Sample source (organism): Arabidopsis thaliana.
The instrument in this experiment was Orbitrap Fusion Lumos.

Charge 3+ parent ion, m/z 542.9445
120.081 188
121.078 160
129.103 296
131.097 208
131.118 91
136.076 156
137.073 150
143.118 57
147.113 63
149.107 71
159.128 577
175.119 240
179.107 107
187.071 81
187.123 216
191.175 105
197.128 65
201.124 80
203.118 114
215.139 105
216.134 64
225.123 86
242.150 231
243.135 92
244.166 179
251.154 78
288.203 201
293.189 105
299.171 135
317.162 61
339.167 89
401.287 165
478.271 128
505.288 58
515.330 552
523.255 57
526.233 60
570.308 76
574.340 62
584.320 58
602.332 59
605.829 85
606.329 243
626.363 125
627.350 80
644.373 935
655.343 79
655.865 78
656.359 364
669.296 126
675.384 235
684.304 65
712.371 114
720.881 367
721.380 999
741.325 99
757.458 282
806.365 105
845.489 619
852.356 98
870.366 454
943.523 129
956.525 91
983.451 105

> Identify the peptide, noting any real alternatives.
SKYM[Oxidation]SAGEIENILR (99%)

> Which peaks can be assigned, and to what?
  644.373 y5
  515.330 y4
  870.366 b8
  757.458 y6
  175.119 y1
  288.203 y2
  401.287 y3
  136.076 imm(Y)
  943.523 y8
  626.363 y5-H2O
  983.451 b9
  806.365 b8-CH4SO
  741.325 b7
  852.356 b8-H2O
  627.350 y5-NH3
  684.304 b6
  216.134 b2
  526.233 b4